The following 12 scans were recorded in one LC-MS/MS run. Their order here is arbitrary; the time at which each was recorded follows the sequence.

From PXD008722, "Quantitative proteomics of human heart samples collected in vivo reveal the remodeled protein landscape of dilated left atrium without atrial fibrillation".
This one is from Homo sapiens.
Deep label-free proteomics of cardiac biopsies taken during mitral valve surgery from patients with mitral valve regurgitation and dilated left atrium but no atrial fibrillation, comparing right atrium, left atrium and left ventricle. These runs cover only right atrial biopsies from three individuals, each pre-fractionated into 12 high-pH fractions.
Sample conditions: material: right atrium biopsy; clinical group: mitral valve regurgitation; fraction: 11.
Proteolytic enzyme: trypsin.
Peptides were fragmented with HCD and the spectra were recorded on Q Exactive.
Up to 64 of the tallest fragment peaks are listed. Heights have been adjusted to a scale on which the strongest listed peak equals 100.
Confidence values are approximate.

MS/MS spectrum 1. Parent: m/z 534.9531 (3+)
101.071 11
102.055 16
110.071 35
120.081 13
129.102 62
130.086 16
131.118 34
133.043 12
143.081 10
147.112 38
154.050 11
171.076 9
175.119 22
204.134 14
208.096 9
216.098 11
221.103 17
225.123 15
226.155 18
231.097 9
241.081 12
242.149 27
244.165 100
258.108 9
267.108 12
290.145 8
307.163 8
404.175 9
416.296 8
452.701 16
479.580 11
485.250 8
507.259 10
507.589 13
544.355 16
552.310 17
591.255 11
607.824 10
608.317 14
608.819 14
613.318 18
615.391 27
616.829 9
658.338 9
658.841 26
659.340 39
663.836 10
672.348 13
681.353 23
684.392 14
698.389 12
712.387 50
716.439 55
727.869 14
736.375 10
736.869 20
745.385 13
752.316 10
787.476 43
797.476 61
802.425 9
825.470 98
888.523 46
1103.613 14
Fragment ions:
- 147.112: y1
- 416.296: y3
- 544.355: y4
- 615.391: y5
- 716.439: y6
- 787.476: y7
- 888.523: y8
- 1103.613: y10
- 552.310: y10 2+
- 616.829: y11 2+
- 681.353: y12 2+
- 745.385: y13 2+
- 242.149: b2
- 129.102: y1-H2O
- 130.086: y1-NH3
- 607.824: y11-H2O 2+
- 608.317: y11-NH3 2+
- 672.348: y12-H2O 2+
- 736.375: y13-H2O 2+
- 736.869: y13-NH3 2+
- 225.123: b2-NH3
- 101.071: imm Q
- 102.055: imm E
- 608.819: y11-NH3 2+ 13C
Putative peptide: LQEESQTATAQLRK
Posterior probability: 99%
RT: 15.7 min

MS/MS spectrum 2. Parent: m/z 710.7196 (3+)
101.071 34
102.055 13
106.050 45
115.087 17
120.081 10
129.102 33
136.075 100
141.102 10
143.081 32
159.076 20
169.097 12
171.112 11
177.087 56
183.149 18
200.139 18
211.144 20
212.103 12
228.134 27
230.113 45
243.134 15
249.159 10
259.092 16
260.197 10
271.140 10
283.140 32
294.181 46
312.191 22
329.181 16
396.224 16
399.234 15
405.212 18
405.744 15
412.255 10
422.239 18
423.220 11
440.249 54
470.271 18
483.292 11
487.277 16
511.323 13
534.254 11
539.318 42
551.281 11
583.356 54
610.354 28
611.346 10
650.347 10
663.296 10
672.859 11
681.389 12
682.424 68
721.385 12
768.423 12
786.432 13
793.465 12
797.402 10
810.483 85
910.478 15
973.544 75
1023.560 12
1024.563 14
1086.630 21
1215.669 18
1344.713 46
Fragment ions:
- 106.050: y1
- 177.087: y2
- 786.432: y8
- 200.139: b2
- 399.234: b4
- 470.271: b5
- 583.356: b6
- 682.424: b7
- 810.483: b8
- 405.744: b8 2+
- 973.544: b9
- 487.277: b9 2+
- 1086.630: b10
- 1215.669: b11
- 1344.713: b12
- 672.859: b12 2+
- 721.385: b13 2+
- 159.076: y2-H2O
- 230.113: y3-H2O
- 329.181: y4-H2O
- 768.423: y8-H2O
- 115.087: int AA-CO
- 143.081: int AA
- 171.112: int VA
- 183.149: int PL-CO
- 211.144: int PL
- 228.134: int VQ
- 243.134: int LE
- 259.092: int EE
- 271.140: int AQA
- 294.181: int PLT-H2O
- 312.191: int PLT
- 405.212: int QYL
- 412.255: int QALV
- 440.249: int PLTQ
- 534.254: int QYLE
- 539.318: int PLTQV
- 610.354: int PLTQVA
- 101.071: imm Q
- 102.055: imm E
- 136.075: imm Y
Putative peptide: AKAQALVQYLEEPLTQVAAS
Posterior probability: 99%
RT: 55.5 min

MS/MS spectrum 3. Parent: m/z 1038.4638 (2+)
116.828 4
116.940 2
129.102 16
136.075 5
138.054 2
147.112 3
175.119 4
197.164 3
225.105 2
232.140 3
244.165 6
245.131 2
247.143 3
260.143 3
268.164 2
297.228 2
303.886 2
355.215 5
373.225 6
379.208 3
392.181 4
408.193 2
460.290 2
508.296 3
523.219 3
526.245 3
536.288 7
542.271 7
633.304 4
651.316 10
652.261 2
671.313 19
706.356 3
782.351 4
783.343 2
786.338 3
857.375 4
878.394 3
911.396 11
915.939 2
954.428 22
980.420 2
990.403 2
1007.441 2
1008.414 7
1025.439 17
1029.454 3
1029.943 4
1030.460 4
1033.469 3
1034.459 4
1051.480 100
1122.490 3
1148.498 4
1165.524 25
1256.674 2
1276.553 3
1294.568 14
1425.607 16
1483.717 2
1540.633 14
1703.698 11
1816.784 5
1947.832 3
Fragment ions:
- 175.119: y1
- 232.140: y2
- 379.208: y3
- 542.271: y4
- 671.313: y5
- 786.338: y6
- 857.375: y7
- 954.428: y8
- 1051.480: y9
- 526.245: y9 2+
- 1165.524: y10
- 1294.568: y11
- 1425.607: y12
- 1540.633: y13
- 1703.698: y14
- 1816.784: y15
- 1947.832: y16
- 260.143: b2
- 373.225: b3
- 536.288: b4
- 651.316: b5
- 782.351: b6
- 911.396: b7
- 1025.439: b8
- 1122.490: b9
- 1033.469: y9-H2O
- 1034.459: y9-NH3
- 1148.498: y10-NH3
- 1276.553: y11-H2O
- 355.215: b3-H2O
- 633.304: b5-H2O
- 1008.414: b8-NH3
- 508.296: a4
- 1029.454: prec-H2O 2+
- 1029.943: prec-NH3 2+
- 245.131: int ML
- 392.181: int LYD
- 408.193: int MLY
- 523.219: int MLYD
- 136.075: imm Y
Putative peptide: KMLYDMENPPADEYFGR
Posterior probability: 99%
RT: 46.0 min

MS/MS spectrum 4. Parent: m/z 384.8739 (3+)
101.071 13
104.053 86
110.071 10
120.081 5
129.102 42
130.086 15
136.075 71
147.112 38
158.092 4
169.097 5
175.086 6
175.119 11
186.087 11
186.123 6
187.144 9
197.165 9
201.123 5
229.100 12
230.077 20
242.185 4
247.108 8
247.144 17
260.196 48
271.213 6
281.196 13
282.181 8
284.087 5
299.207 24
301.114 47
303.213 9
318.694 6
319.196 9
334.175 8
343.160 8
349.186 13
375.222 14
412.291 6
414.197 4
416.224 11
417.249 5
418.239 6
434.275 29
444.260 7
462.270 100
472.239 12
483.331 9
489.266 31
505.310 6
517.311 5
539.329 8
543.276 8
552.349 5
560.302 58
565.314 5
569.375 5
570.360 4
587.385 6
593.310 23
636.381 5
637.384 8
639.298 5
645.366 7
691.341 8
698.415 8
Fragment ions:
- 147.112: y1
- 260.196: y2
- 375.222: y3
- 489.266: y4
- 560.302: y5
- 691.341: y6
- 186.123: b2
- 299.207: b3
- 462.270: b4
- 593.310: b5
- 129.102: y1-H2O
- 130.086: y1-NH3
- 242.185: y2-H2O
- 472.239: y4-NH3
- 543.276: y5-NH3
- 169.097: b2-NH3
- 281.196: b3-H2O
- 282.181: b3-NH3
- 444.260: b4-H2O
- 271.213: a3
- 434.275: a4
- 565.314: a5
- 158.092: int AN-CO
- 186.087: int AN
- 230.077: int ND
- 301.114: int AND
- 334.175: int GLY
- 343.160: int NDL
- 414.197: int ANDL
- 104.053: imm M
- 136.075: imm Y
Putative peptide: KGLYMANDLK
Posterior probability: 99%
RT: 22.8 min

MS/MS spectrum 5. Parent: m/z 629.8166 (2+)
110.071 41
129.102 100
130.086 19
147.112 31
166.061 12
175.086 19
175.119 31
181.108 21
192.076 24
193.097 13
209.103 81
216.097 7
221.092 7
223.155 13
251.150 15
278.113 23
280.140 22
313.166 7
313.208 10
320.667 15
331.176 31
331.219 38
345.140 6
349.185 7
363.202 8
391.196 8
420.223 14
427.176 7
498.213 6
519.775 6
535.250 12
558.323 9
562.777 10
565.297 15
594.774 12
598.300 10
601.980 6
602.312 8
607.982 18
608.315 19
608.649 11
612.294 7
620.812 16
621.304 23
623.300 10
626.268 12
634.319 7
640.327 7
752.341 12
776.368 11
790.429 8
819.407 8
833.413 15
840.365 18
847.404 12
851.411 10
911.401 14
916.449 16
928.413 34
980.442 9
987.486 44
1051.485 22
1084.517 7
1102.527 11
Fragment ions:
- 175.119: y1
- 331.219: y2
- 640.327: y5
- 320.667: y5 2+
- 519.775: y9 2+
- 221.092: b2
- 278.113: b3
- 391.196: b4
- 928.413: b9
- 1084.517: b10
- 313.208: y2-H2O
- 565.297: y4-H2O
- 623.300: y5-NH3
- 752.341: y6-NH3
- 851.411: y7-NH3
- 193.097: a2
- 363.202: a4
- 620.812: prec-H2O 2+
- 621.304: prec-NH3 2+
- 110.071: imm H
Putative peptide: GYGLVEGHDRR
Posterior probability: 99%
RT: 11.8 min

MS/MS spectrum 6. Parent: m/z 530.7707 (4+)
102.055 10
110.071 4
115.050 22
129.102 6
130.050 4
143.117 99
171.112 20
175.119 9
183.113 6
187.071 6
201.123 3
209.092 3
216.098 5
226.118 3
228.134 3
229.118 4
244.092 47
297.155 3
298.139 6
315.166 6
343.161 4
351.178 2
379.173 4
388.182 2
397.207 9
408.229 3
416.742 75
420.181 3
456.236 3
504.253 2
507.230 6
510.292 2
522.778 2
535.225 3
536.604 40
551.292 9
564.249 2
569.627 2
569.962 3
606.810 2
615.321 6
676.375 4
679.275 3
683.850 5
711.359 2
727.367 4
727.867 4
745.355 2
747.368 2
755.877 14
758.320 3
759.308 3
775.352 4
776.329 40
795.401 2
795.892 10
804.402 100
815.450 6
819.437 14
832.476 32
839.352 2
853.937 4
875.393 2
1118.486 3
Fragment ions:
- 175.119: y1
- 832.476: y6
- 416.742: y6 2+
- 522.778: y8 2+
- 551.292: y9 2+
- 615.321: y10 2+
- 683.850: y11 2+
- 456.236: y11 3+
- 727.367: y12 2+
- 755.877: y13 2+
- 504.253: y13 3+
- 804.402: y14 2+
- 536.604: y14 3+
- 853.937: y15 2+
- 569.627: y15 3+
- 171.112: b2
- 228.134: b3
- 815.450: y6-NH3
- 408.229: y6-NH3 2+
- 606.810: y10-NH3 2+
- 747.368: y13-NH3 2+
- 795.401: y14-H2O 2+
- 795.892: y14-NH3 2+
- 143.117: a2
- 115.050: int GG
- 187.071: int GE
- 201.123: int EV-CO
- 229.118: int EV
- 244.092: int GGE
- 343.161: int GGEV
- 379.173: int PGSH
- 507.230: int PGSHQ
- 564.249: int PGSHQG
- 102.055: imm E
- 110.071: imm H
- 569.962: y15 3+ 13C
- 727.867: y12 2+ 13C
Putative peptide: GLGGEVPGSHQGPDPYRQLR
Posterior probability: 99%
RT: 27.7 min

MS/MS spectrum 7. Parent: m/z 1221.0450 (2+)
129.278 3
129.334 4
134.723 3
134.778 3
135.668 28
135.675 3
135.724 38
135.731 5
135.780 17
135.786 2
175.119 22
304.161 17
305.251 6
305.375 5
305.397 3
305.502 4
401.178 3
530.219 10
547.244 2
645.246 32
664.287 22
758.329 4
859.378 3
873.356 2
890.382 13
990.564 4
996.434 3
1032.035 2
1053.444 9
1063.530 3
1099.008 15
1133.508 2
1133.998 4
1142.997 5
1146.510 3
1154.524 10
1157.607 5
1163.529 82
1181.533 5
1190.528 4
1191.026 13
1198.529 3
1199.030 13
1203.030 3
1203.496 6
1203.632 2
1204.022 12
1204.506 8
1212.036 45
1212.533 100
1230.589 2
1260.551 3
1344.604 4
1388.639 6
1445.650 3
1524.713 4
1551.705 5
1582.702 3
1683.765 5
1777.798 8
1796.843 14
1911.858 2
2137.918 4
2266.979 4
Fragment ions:
- 175.119: y1
- 304.161: y2
- 664.287: y6
- 890.382: y8
- 1053.444: y9
- 1181.533: y10
- 1344.604: y11
- 1445.650: y12
- 1582.702: y13
- 1683.765: y14
- 1796.843: y15
- 1911.858: y16
- 1099.008: y18 2+
- 1163.529: y19 2+
- 401.178: b3
- 530.219: b4
- 645.246: b5
- 758.329: b6
- 859.378: b7
- 996.434: b8
- 1260.551: b10
- 1388.639: b11
- 1551.705: b12
- 1777.798: b14
- 2137.918: b18
- 2266.979: b19
- 873.356: y8-NH3
- 1154.524: y19-H2O 2+
- 1212.036: prec-H2O 2+
- 1212.533: prec-NH3 2+
Putative peptide: DEREDITHTYKYPEGSSEER
Posterior probability: 99%
RT: 22.3 min

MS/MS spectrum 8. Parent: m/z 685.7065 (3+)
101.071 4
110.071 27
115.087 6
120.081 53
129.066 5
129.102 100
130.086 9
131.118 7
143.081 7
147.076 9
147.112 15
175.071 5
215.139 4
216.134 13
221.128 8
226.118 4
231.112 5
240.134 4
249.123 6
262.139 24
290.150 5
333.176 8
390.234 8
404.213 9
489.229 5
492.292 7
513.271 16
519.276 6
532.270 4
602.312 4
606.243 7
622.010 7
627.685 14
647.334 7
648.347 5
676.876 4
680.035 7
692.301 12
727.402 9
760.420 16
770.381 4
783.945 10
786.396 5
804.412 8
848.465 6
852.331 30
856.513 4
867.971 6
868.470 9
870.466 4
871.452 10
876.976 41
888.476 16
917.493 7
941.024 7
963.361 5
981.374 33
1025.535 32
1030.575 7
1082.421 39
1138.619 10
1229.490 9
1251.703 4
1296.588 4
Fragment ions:
- 147.112: y1
- 262.139: y2
- 390.234: y3
- 519.276: y4
- 647.334: y5
- 760.420: y6
- 888.476: y7
- 1025.535: y8
- 513.271: y8 2+
- 1138.619: y9
- 1251.703: y10
- 676.876: y11 2+
- 727.402: y12 2+
- 783.945: y13 2+
- 848.465: y14 2+
- 876.976: y15 2+
- 941.024: y16 2+
- 627.685: y16 3+
- 175.071: b2
- 489.229: b5
- 602.312: b6
- 804.412: b8
- 917.493: b9
- 1030.575: b10
- 648.347: b12 2+
- 129.102: y1-H2O
- 130.086: y1-NH3
- 870.466: y7-H2O
- 871.452: y7-NH3
- 867.971: y15-H2O 2+
- 868.470: y15-NH3 2+
- 143.081: b3-H2O 2+
- 786.396: b8-H2O
- 147.076: a2
- 680.035: prec-NH3 3+
- 215.139: int LT
- 216.134: int SK
- 492.292: int LIHQ
- 101.071: imm Q
- 110.071: imm H
Putative peptide: SSKGELTTLIHQLQEKDK
Posterior probability: 99%
RT: 40.7 min

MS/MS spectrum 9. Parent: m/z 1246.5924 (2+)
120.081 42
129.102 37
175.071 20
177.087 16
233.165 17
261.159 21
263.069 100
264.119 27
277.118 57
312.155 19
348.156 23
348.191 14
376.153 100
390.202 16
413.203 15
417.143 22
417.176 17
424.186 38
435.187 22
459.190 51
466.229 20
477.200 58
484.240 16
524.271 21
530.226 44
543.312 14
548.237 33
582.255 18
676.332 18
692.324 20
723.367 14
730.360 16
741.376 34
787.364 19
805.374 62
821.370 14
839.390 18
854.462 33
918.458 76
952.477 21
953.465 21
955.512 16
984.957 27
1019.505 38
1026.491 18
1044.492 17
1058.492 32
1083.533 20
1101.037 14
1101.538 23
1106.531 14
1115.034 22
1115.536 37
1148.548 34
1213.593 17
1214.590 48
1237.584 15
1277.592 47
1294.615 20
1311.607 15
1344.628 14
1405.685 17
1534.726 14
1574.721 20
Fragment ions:
- 177.087: y2
- 264.119: y3
- 524.271: y5
- 1344.628: y12
- 1574.721: y14
- 263.069: b2
- 376.153: b3
- 477.200: b4
- 548.237: b5
- 676.332: b6
- 805.374: b7
- 918.458: b8
- 1019.505: b9
- 1148.548: b10
- 1277.592: b11
- 1405.685: b12
- 1534.726: b13
- 984.957: b17 2+
- 1058.492: b18 2+
- 1115.034: b19 2+
- 312.155: b3-CH4SO
- 413.203: b4-CH4SO
- 459.190: b4-H2O
- 484.240: b5-CH4SO
- 530.226: b5-H2O
- 741.376: b7-CH4SO
- 787.364: b7-H2O
- 854.462: b8-CH4SO
- 955.512: b9-CH4SO
- 1213.593: b11-CH4SO
- 348.156: a3
- 1214.590: prec-CH4SO 2+
- 1237.584: prec-H2O 2+
- 175.071: int SS
- 233.165: int FL-CO
- 261.159: int FL
- 277.118: int FE
- 348.191: int FLS
- 390.202: int EFL
- 424.186: int FEF
- 435.187: int ESAF
- 120.081: imm F
- 1115.536: b19 2+ 13C
Putative peptide: M(+15.99)DLTAKELTEEKESAFEFLSSA
Posterior probability: 98%
RT: 54.3 min

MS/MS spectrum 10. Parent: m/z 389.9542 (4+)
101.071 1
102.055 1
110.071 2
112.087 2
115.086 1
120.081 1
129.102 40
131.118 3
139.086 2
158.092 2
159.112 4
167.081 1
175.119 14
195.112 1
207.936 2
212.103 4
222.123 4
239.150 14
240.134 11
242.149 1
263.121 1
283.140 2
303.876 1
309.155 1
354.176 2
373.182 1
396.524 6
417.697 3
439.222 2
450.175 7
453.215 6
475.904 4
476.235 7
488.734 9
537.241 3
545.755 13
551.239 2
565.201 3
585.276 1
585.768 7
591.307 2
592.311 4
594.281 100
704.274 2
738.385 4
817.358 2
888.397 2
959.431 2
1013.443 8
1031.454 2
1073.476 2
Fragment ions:
- 175.119: y1
- 450.175: y3
- 565.201: y4
- 417.697: y6 2+
- 453.215: y7 2+
- 488.734: y8 2+
- 545.755: y9 2+
- 594.281: y10 2+
- 396.524: y10 3+
- 439.222: y11 3+
- 242.149: b2
- 158.092: y1-NH3
- 704.274: y5-NH3
- 817.358: y6-NH3
- 888.397: y7-NH3
- 959.431: y8-NH3
- 1073.476: y9-NH3
- 537.241: y9-NH3 2+
- 585.276: y10-H2O 2+
- 585.768: y10-NH3 2+
- 212.103: int PN
- 283.140: int PNA
- 354.176: int PNAA
- 101.071: imm Q
- 112.087: imm R-NH3
Putative peptide: LQKPNAAIRDC(+57.02)DR
Posterior probability: 99%
RT: 12.0 min

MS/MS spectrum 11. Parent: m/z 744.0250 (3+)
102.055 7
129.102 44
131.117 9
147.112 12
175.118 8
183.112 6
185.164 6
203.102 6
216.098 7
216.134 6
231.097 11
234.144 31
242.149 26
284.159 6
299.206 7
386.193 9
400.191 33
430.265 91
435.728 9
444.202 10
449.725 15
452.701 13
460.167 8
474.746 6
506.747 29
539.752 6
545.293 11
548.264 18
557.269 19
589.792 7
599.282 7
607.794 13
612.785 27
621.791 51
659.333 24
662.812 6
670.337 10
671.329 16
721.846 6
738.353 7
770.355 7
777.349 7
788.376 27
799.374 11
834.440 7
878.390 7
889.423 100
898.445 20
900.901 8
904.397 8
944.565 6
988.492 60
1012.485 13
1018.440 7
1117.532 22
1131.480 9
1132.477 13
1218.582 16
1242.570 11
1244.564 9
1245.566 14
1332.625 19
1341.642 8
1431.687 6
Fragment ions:
- 147.112: y1
- 234.144: y2
- 430.265: y4
- 545.293: y5
- 659.333: y6
- 788.376: y7
- 889.423: y8
- 988.492: y9
- 1117.532: y10
- 1218.582: y11
- 1332.625: y12
- 1431.687: y13
- 299.206: b3
- 670.337: b6
- 799.374: b7
- 400.191: b7 2+
- 898.445: b8
- 449.725: b8 2+
- 1012.485: b9
- 506.747: b9 2+
- 557.269: b10 2+
- 1242.570: b11
- 621.791: b11 2+
- 1341.642: b12
- 671.329: b12 2+
- 721.846: b13 2+
- 900.901: b16 2+
- 129.102: y1-H2O
- 216.134: y2-H2O
- 183.112: b2-NH3
- 834.440: b8-CH4SO
- 548.264: b10-H2O 2+
- 612.785: b11-H2O 2+
- 662.812: b12-NH3 2+
- 738.353: prec-NH3 3+
- 203.102: int TE-CO
- 216.098: int NT
- 231.097: int TE
- 284.159: int PVS
- 460.167: int TEND
- 102.055: imm E
Putative peptide: KAVSM(+15.99)HEVNTEVTENDPVSK
Posterior probability: 99%
RT: 19.4 min

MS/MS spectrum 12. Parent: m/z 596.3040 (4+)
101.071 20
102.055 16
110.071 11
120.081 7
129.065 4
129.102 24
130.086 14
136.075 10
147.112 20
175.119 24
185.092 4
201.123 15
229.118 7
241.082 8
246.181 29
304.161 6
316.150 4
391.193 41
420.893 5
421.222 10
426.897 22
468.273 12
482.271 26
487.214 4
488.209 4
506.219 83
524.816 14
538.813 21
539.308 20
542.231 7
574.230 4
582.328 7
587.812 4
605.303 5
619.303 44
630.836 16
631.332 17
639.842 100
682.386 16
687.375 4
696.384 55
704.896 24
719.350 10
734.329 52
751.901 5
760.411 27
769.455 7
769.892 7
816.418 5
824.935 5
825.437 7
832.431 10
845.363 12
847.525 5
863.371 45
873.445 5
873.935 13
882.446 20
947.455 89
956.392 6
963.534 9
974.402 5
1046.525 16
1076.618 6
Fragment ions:
- 175.119: y1
- 304.161: y2
- 391.193: y3
- 506.219: y4
- 619.303: y5
- 734.329: y6
- 863.371: y7
- 769.455: b6
- 963.534: b8
- 482.271: b8 2+
- 1076.618: b9
- 538.813: b9 2+
- 582.328: b10 2+
- 639.842: b11 2+
- 426.897: b11 3+
- 696.384: b12 2+
- 760.411: b13 2+
- 824.935: b14 2+
- 882.446: b15 2+
- 488.209: y4-H2O
- 845.363: y7-H2O
- 974.402: y8-NH3
- 487.214: y8-H2O 2+
- 630.836: b11-H2O 2+
- 631.332: b11-NH3 2+
- 687.375: b12-H2O 2+
- 751.901: b13-NH3 2+
- 816.418: b14-NH3 2+
- 873.445: b15-H2O 2+
- 873.935: b15-NH3 2+
- 201.123: int IS
- 229.118: int DL
- 316.150: int ISD
- 101.071: imm Q
- 102.055: imm E
- 110.071: imm H
- 825.437: b14 2+ 13C
Putative peptide: KIRELEGHISDLQEDLDSER
Posterior probability: 99%
Probably co-isolated: DRFSVNLDVK/2 at m/z 596.82, with y1 147.112, y2 246.181, b5 605.303, b6 719.350, b7 832.431, b8 947.455, b9 1046.525
RT: 38.7 min